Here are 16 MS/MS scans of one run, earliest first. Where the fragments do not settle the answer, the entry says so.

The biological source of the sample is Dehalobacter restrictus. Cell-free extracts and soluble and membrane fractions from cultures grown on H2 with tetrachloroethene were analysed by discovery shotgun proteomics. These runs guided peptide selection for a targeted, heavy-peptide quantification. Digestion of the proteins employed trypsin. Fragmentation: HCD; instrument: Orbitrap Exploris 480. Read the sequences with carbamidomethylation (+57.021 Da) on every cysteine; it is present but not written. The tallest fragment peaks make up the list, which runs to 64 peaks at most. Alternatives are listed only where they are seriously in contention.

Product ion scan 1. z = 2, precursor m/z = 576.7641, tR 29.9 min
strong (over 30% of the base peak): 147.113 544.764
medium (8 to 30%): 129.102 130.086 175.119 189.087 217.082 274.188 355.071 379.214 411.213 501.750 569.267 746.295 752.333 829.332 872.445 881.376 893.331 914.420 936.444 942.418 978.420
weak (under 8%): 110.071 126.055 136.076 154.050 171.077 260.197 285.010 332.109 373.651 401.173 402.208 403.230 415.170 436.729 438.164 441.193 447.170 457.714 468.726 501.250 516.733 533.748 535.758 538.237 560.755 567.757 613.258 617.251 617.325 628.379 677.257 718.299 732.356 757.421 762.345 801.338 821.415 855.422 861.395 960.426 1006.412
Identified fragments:
mz,ion
147.113,y1 +K
260.197,y2 +I
821.415,y6
411.213,y6²⁺
936.444,y7 +D
468.726,y7²⁺
217.082,b2 +SE
332.109,b3 +D
617.251,b5 +ER
746.295,b6 +E
373.651,b6²⁺
893.331,b7 +M[Oxidation]
447.170,b7²⁺
1006.412,b8 +I
129.102,y1-H2O
130.086,y1-NH3
628.379,y5-CH4SO
757.421,y6-CH4SO
379.214,y6-CH4SO²⁺
402.208,y6-H2O²⁺
872.445,y7-CH4SO
436.729,y7-CH4SO²⁺
829.332,b7-CH4SO
438.164,b7-H2O²⁺
942.418,b8-CH4SO
189.087,a2
718.299,a6
978.420,a8
544.764,precursor-CH4SO²⁺
567.757,precursor-H2O²⁺
Peptide candidates:
- SEDEREM[Oxidation]IK (confidence 0.99)
Elemental formula: C45H77N13O20S
Bonds covered: 6 of 8
Source protein: Cobyric acid synthase (cobQ, A0A857DH41)
Residues: 183-191

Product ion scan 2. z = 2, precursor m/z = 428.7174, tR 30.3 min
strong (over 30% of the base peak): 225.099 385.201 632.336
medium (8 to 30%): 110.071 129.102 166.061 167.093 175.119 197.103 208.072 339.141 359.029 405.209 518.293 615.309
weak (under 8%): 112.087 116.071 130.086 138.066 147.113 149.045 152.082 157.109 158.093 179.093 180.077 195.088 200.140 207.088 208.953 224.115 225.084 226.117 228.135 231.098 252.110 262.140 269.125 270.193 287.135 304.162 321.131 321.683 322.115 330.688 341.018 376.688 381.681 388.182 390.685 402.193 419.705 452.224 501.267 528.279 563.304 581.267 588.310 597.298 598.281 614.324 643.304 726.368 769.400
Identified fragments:
mz,ion
175.119,y1 +R
304.162,y2 +E
405.209,y3 +T
518.293,y4 +L
632.336,y5 +N
769.400,y6 +H
385.201,y6²⁺
225.099,b2 +SH
339.141,b3 +N
452.224,b4 +L
157.109,y1-H2O
158.093,y1-NH3
287.135,y2-NH3
388.182,y3-NH3
501.267,y4-NH3
614.324,y5-H2O
615.309,y5-NH3
376.688,y6-NH3²⁺
207.088,b2-H2O
321.131,b3-H2O
322.115,b3-NH3
197.103,a2
200.140,internal NL-CO
224.115,internal HN-CO
228.135,internal NL
231.098,internal TE
252.110,internal HN
110.071,immonium H
112.087,immonium R-NH3
Peptide candidates:
- SHNLTER (confidence 0.99)
Elemental formula: C34H57N13O13
Bonds covered: 6 of 6
Source protein: Aconitate hydratase (GQ588_09295, A0A857DHP5)
Residues: 615-621

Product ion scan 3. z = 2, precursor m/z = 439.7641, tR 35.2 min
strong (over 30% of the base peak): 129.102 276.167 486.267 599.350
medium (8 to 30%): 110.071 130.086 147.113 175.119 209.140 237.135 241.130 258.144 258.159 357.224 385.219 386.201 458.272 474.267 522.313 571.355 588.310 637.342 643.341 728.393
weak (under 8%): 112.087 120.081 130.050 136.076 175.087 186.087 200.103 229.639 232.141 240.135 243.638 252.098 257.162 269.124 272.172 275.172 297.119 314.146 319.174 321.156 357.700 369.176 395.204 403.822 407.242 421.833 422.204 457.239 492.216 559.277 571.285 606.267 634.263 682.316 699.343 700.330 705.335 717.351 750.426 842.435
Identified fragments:
mz,ion
175.119,y1 +R
272.172,y2 +P
522.313,y4 +HL
637.342,y5 +D
319.174,y5²⁺
750.426,y6 +L
110.071,immonium H
112.087,immonium R-NH3
Peptide candidates:
- KLDHLPR (confidence 0.75)
- something else (confidence 0.25)

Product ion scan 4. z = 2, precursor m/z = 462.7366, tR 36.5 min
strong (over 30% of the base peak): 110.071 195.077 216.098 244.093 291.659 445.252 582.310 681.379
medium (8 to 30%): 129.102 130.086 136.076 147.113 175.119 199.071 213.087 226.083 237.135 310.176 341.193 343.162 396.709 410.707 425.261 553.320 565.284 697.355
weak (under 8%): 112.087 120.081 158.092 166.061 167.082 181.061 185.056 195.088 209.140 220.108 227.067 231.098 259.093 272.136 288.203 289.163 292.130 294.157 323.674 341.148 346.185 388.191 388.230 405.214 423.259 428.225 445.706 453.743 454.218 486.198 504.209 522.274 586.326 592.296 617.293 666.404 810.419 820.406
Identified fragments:
mz,ion
175.119,y1 +R
289.163,y2 +N
388.230,y3 +V
445.252,y4 +G
582.310,y5 +H
291.659,y5²⁺
681.379,y6 +V
341.193,y6²⁺
810.419,y7 +E
244.093,b2 +NE
343.162,b3 +V
158.092,y1-NH3
272.136,y2-NH3
428.225,y4-NH3
565.284,y5-NH3
396.709,y7-H2O²⁺
226.083,b2-H2O
227.067,b2-NH3
216.098,a2
454.218,precursor-NH3²⁺
195.088,internal HG
209.140,internal VH-CO
237.135,internal VH
294.157,internal VHG
110.071,immonium H
112.087,immonium R-NH3
Peptide candidates:
- NEVHGVNR (confidence 0.99)
Elemental formula: C37H61N15O13
Bonds covered: 7 of 7
Source protein: GMP synthase [glutamine-hydrolyzing] (guaA, A0A857DLK2)
Residues: 487-494

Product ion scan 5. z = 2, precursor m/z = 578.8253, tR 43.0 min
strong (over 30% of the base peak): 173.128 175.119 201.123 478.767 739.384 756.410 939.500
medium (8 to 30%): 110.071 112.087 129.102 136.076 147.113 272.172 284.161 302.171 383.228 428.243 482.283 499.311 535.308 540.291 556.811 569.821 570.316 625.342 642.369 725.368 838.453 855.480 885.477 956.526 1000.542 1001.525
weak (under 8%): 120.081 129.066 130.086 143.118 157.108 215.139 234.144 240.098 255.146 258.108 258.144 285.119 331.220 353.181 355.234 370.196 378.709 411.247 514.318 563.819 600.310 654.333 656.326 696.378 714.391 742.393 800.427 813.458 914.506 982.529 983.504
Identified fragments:
mz,ion
175.119,y1 +R
272.172,y2 +P
499.311,y4 +AR
642.369,y5 +E[Methyl]
756.410,y6 +N
378.709,y6²⁺
855.480,y7 +V
428.243,y7²⁺
956.526,y8 +T
478.767,y8²⁺
535.308,y9²⁺ +L
201.123,b2 +SL
302.171,b3 +T
885.477,b8
982.529,b9 +P
157.108,y1-H2O
255.146,y2-NH3
411.247,y3-NH3
482.283,y4-NH3
625.342,y5-NH3
739.384,y6-NH3
370.196,y6-NH3²⁺
838.453,y7-NH3
939.500,y8-NH3
284.161,b3-H2O
383.228,b4-H2O
173.128,a2
569.821,precursor-H2O²⁺
570.316,precursor-NH3²⁺
215.139,internal LT
240.098,internal NE[Methyl]-H2O
258.108,internal NE[Methyl]
112.087,immonium R-NH3
Peptide candidates:
- SLTVNE[Methyl]ARPR (confidence 0.90)
Elemental formula: C48H85N17O16
Bonds covered: 8 of 9
Source protein: RNA-binding protein (GQ588_03120, A0A857DFX5)
Residues: 72-81

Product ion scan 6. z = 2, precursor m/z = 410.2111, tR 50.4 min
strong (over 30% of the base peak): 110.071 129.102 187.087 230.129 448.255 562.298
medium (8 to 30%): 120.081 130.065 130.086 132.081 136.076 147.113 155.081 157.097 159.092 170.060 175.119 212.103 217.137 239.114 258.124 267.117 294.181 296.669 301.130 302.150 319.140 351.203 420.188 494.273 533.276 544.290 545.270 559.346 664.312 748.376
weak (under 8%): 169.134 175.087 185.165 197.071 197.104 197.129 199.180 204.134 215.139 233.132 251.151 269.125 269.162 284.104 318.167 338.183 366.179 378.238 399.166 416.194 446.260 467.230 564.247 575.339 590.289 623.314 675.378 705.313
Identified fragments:
mz,ion
147.113,y1 +K
294.181,y2 +F
351.203,y3 +G
448.255,y4 +P
562.298,y5 +N
748.376,y6 +W
258.124,b2 +AW
129.102,y1-H2O
130.086,y1-NH3
545.270,y5-NH3
366.179,y6-NH3²⁺
230.129,a2
269.125,internal NPG
302.150,internal PGF
416.194,internal NPGF
120.081,immonium F
159.092,immonium W
Peptide candidates:
- AWNPGFK (confidence 0.99)
Elemental formula: C40H54N10O9
Bonds covered: 6 of 6
Source protein: Diaminopimelate decarboxylase (lysA, A0A857DGJ6)
Residues: 44-50

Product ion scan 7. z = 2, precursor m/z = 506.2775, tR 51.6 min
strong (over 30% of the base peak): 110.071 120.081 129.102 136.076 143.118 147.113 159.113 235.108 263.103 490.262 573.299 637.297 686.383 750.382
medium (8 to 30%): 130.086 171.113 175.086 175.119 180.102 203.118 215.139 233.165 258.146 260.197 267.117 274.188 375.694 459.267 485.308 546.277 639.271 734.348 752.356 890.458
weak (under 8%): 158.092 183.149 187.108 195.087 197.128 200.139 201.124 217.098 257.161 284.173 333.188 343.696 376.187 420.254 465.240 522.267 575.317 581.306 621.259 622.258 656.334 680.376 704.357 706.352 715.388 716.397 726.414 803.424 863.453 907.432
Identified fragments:
mz,ion
147.113,y1 +K
260.197,y2 +I
726.414,y6
420.254,y7²⁺ +L
639.271,b6
752.356,b7 +I
129.102,y1-H2O
130.086,y1-NH3
621.259,b6-H2O
734.348,b7-H2O
258.146,a3
110.071,immonium H
Peptide candidates:
- GDLDHTIIK (confidence 0.75)
- something else (confidence 0.25)

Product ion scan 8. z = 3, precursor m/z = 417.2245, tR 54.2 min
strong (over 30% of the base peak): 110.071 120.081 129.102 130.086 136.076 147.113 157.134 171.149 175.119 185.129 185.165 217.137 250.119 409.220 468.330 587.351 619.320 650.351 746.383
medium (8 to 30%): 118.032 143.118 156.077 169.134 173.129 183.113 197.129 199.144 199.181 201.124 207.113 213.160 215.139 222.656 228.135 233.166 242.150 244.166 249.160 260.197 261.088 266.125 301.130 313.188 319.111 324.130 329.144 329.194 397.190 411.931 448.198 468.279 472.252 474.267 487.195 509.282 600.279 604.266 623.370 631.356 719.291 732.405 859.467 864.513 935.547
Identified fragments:
mz,ion
147.113,y1 +K
260.197,y2 +L
631.356,y5 +AHY
746.383,y6 +N[Deamidated]
859.467,y7 +I
228.135,b2 +LN
129.102,y1-H2O
130.086,y1-NH3
324.130,internal N[Deamidated]AH
487.195,internal N[Deamidated]AHY
110.071,immonium H
136.076,immonium Y
Peptide candidates:
- LNYIN[Deamidated]AHYLK (confidence 0.90)
Elemental formula: C59H88N14O16
Bonds covered: 6 of 9
Source protein: Glutamate--tRNA ligase (gltX, A0A857DG48)
Residues: 317-326

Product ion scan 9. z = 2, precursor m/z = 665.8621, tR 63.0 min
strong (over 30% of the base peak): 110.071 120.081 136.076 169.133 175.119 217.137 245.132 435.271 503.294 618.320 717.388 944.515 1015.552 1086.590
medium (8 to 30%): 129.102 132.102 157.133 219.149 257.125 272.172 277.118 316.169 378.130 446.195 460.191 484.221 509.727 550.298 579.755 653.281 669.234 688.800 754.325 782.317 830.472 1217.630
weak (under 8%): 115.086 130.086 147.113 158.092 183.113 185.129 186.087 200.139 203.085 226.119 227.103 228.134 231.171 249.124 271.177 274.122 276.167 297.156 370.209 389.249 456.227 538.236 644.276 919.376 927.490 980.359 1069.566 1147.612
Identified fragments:
mz,ion
175.119,y1 +R
276.167,y2 +T
389.249,y3 +L
503.294,y4 +N
618.320,y5 +N[Deamidated]
717.388,y6 +V
830.472,y7 +L
944.515,y8 +N
1015.552,y9 +A
1086.590,y10 +A
1217.630,y11 +M
245.132,b2 +IM
316.169,b3 +A
158.092,y1-NH3
927.490,y8-NH3
1069.566,y10-NH3
484.221,b5-NH3
217.137,a2
186.087,internal AN
200.139,internal NL-CO
203.085,internal MA
228.134,internal NL
257.125,internal AAN
274.122,internal MAA
370.209,internal AANL
Peptide candidates:
- IMAANLVN[Deamidated]NLTR (confidence 0.95)
Elemental formula: C56H99N17O18S
Bonds covered: 11 of 11
Source protein: Chromosome segregation protein ParM (GQ588_07230, A0A857DGK6)
Residues: 352-363

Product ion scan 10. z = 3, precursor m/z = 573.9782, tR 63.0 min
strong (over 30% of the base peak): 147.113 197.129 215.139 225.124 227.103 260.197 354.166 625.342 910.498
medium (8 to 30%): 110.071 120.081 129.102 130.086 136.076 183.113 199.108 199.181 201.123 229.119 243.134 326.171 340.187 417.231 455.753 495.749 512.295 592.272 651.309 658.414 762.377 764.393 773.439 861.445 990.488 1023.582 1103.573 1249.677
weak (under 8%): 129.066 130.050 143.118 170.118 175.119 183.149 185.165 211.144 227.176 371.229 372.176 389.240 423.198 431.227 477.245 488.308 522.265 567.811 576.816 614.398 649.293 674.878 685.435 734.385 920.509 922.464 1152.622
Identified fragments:
mz,ion
147.113,y1 +K
260.197,y2 +I
389.240,y3 +E
488.308,y4 +V
658.414,y6 +GI
773.439,y7 +D
910.498,y8 +H
455.753,y8²⁺
1023.582,y9 +I
512.295,y9²⁺
1152.622,y10 +E
576.816,y10²⁺
1249.677,y11 +P
625.342,y11²⁺
674.878,y12²⁺ +V
243.134,b2 +EL
372.176,b3 +E
129.102,y1-H2O
130.086,y1-NH3
371.229,y3-H2O
567.811,y10-H2O²⁺
225.124,b2-H2O
354.166,b3-H2O
215.139,a2
197.129,internal VP
199.108,internal PE-CO
201.123,internal EV-CO
227.103,internal PE
229.119,internal EV
326.171,internal EVP
340.187,internal PEI
423.198,internal IHDG
477.245,internal PEIH
592.272,internal PEIHD
649.293,internal PEIHDG
110.071,immonium H
Peptide candidates:
- ELEVPEIHDGIVEIK (confidence 0.50)
- ELEVPEIHDGLVEIK (confidence 0.50)
Mass alone cannot separate the I and L versions.

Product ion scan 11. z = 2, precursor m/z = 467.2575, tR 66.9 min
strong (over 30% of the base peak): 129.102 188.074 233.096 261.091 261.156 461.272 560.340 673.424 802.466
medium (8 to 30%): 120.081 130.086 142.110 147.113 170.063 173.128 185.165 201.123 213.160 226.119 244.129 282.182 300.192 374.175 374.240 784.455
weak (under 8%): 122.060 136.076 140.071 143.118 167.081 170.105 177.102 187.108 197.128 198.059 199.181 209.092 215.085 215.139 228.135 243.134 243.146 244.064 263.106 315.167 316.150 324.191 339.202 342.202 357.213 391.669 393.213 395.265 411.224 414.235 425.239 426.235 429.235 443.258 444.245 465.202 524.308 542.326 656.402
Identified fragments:
mz,ion
147.113,y1 +K
261.156,y2 +N
374.240,y3 +L
461.272,y4 +S
560.340,y5 +V
673.424,y6 +L
802.466,y7 +E
261.091,b2 +ME
374.175,b3 +L
129.102,y1-H2O
130.086,y1-NH3
243.146,y2-H2O
244.129,y2-NH3
357.213,y3-NH3
443.258,y4-H2O
444.245,y4-NH3
542.326,y5-H2O
656.402,y6-NH3
784.455,y7-H2O
233.096,a2
173.128,internal SL-CO
185.165,internal LV-CO
187.108,internal VS
201.123,internal SL
213.160,internal LV
215.139,internal EL-CO
228.135,internal LN
243.134,internal EL
282.182,internal LVS-H2O
300.192,internal LVS
315.167,internal SLN
324.191,internal ELV-H2O
342.202,internal ELV
414.235,internal VSLN
429.235,internal ELVS
Peptide candidates:
- MELVSLNK (confidence 0.99)
Elemental formula: C40H72N10O13S
Bonds covered: 7 of 7
Source protein: 2-hydroxyacyl-CoA dehydratase (GQ588_12615, A0A857DJ96)
Residues: 176-183

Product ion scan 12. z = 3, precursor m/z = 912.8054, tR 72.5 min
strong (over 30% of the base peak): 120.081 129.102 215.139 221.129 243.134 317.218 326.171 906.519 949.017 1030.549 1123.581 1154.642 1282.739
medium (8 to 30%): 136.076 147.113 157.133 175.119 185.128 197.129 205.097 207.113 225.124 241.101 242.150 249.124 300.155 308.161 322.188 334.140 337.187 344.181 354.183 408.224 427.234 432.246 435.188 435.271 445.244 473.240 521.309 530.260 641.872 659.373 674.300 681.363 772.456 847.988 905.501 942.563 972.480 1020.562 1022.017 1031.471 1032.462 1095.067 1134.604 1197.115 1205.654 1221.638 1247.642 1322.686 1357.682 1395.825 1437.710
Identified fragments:
mz,ion
147.113,y1 +K
317.218,y3 +GL
432.246,y4 +D
659.373,y6 +NL
772.456,y7 +L
942.563,y9 +AV
1154.642,y11 +PD
1282.739,y12 +K
641.872,y12²⁺
1395.825,y13 +I
847.988,y16²⁺ +GIE
905.501,y17²⁺ +N[Deamidated]
949.017,y18²⁺ +S
1030.549,y19²⁺ +Y
1095.067,y20²⁺ +E
1123.581,y21²⁺ +G
1197.115,y22²⁺ +F
1247.642,y23²⁺ +T
243.134,b2 +EL
344.181,b3 +T
129.102,y1-H2O
225.124,b2-H2O
326.171,b3-H2O
473.240,b4-H2O
530.260,b5-H2O
215.139,a2
205.097,internal FG
221.129,internal TF-CO
249.124,internal TF
300.155,internal GIE
334.140,internal FGE
435.188,internal TFGE
120.081,immonium F
136.076,immonium Y
Peptide candidates:
- ELTFGEYSN[Deamidated]GIEIKPDAVLNLDGLK (confidence 0.98)
Elemental formula: C123H194N28O42
Bonds covered: 17 of 24
Source protein: MBL fold metallo-hydrolase (GQ588_08955, A0A857DJT1)
Residues: 101-125

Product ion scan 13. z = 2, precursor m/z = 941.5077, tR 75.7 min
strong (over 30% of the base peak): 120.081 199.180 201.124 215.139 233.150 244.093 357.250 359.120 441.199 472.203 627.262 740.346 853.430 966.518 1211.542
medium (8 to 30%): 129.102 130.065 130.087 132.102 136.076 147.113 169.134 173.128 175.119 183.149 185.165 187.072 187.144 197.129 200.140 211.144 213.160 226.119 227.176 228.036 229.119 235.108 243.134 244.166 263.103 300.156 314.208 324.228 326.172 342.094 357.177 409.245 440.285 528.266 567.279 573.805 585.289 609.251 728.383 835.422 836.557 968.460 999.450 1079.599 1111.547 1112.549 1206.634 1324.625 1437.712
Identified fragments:
mz,ion
132.102,y1 +I
233.150,y2 +T
227.176,b2 +LI
324.228,b3 +P
853.430,b8
966.518,b9 +I
1079.599,b10 +I
1437.712,b13 +DQD
215.139,y2-H2O
314.208,y3-H2O
835.422,b8-H2O
199.180,a2
300.156,internal GEI
326.172,internal PVE
357.177,internal IDQ
359.120,internal DQD
441.199,internal PVED
472.203,internal IDQD
627.262,internal PVEDGE
Peptide candidates:
- LIPVEDGEIIDQDIVTI (confidence 0.99)
Elemental formula: C84H140N18O30
Bonds covered: 8 of 16
Source protein: Trigger factor (tig, A0A857DJN7)
Residues: 152-168

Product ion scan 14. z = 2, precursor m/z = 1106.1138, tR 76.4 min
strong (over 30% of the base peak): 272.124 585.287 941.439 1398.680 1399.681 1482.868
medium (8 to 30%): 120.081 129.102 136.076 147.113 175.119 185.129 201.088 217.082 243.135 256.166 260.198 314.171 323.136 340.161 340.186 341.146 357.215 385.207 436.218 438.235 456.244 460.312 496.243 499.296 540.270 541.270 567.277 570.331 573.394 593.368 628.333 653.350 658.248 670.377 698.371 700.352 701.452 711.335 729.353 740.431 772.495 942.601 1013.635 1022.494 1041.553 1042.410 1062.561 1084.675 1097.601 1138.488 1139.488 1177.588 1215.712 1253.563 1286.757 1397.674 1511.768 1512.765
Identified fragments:
mz,ion
147.113,y1 +K
260.198,y2 +L
460.312,y4 +SI
573.394,y5 +L
701.452,y6 +Q
772.495,y7 +A
942.601,y9 +GI
1013.635,y10 +A
1084.675,y11 +A
1215.712,y12 +M
1286.757,y13 +A
1482.868,y15 +PV
729.353,b8
129.102,y1-H2O
340.161,b4-H2O
341.146,b4-NH3
540.270,b6-H2O
541.270,b6-NH3
711.335,b8-H2O
1097.601,precursor-NH3²⁺
Peptide candidates:
- QAGTLSGNPVAMAAGIAQLSILK (confidence 0.99)
Elemental formula: C96H167N27O30S
Bonds covered: 12 of 22
Source protein: Glutamate-1-semialdehyde 2,1-aminomutase (hemL, A0A857DP79)
Residues: 293-315

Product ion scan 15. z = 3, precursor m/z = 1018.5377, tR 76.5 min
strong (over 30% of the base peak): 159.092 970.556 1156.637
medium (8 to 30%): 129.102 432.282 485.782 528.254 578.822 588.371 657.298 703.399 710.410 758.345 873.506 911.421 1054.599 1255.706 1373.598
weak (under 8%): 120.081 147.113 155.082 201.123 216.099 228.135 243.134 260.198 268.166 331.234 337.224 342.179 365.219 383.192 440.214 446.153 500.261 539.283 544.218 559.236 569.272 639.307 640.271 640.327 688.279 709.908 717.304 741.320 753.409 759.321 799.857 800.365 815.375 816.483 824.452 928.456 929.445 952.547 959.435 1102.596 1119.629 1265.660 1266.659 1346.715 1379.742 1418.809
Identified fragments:
mz,ion
1054.599,y11
1418.809,y15
709.908,y15²⁺
216.099,b3 +SGA
440.214,b5-H2O
710.410,y15²⁺ iso1
Peptide candidates:
- SGALEGVDALYAIVQ[Deamidated]M[Oxidation]PPGIPVATVGINGAR (confidence 0.30)
- NINEESLSEVVWPLLRASNARSSGAKPK isolated at M+1 (confidence 0.15)
- something else (confidence 0.55)

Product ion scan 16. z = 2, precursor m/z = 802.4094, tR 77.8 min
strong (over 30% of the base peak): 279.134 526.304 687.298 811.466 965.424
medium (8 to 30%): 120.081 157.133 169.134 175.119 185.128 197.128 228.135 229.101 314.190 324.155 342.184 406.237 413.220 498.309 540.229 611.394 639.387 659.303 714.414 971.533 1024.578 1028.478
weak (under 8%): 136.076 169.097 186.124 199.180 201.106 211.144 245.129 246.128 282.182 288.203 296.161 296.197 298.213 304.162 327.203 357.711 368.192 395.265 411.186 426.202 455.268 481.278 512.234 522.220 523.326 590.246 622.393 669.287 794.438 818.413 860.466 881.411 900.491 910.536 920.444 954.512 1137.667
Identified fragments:
mz,ion
279.134,y2 +PY
426.202,y3 +F
965.424,y8
185.128,b2 +AL
298.213,b3 +L
395.265,b4 +P
526.304,b5 +M
639.387,b6 +I
157.133,a2
498.309,a5
611.394,a6
324.155,internal PPE
342.184,internal LPM
411.186,internal PPES
455.268,internal LLPM
540.229,internal PPESE
590.246,internal PESEF
687.298,internal PPESEF
120.081,immonium F
136.076,immonium Y
Peptide candidates:
- ALLPMIPPESEFPY (confidence 0.99)
Elemental formula: C77H114N14O21S
Bonds covered: 7 of 13
Source protein: Polyribonucleotide nucleotidyltransferase (pnp, A0A857DHG3)
Residues: 415-428